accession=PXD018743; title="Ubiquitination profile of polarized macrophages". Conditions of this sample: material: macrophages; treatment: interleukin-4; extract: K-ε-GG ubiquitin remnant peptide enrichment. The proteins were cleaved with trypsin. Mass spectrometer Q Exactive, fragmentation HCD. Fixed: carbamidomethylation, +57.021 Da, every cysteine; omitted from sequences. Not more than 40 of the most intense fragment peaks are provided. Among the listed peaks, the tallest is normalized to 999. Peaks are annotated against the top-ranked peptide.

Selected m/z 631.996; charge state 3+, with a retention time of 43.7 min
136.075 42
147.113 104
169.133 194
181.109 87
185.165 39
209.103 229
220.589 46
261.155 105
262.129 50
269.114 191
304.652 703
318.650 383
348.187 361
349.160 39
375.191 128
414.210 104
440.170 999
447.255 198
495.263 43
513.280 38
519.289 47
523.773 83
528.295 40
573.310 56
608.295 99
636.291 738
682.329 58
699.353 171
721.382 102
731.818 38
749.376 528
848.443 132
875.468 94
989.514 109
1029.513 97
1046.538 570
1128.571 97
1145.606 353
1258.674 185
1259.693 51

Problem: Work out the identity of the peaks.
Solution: 147.113 = y1; 181.109 = a2; 209.103 = b2; 220.589 = b4++; 261.155 = y2; 262.129 = b3-H2O; 269.114 = b5++; 318.650 = b6++; 348.187 = y3; 375.191 = b7++; 414.210 = internal GNK(gg); 440.170 = b4; 447.255 = y4; 495.263 = y7++; 513.280 = internal VGNK(gg); 523.773 = y8++; 528.295 = internal K(gg)WV; 573.310 = y9++; 608.295 = a6; 636.291 = b6; 721.382 = a7; 749.376 = b7; 848.443 = b8; 875.468 = y6; 989.514 = y7; 1029.513 = y8-NH3; 1046.538 = y8; 1128.571 = y9-NH3; 1145.606 = y9

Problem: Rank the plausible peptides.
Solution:
  HAACPVLVGNK(gg)WVSNK: 99%

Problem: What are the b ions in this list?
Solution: b2, b4, b5, b6, b7 and b8.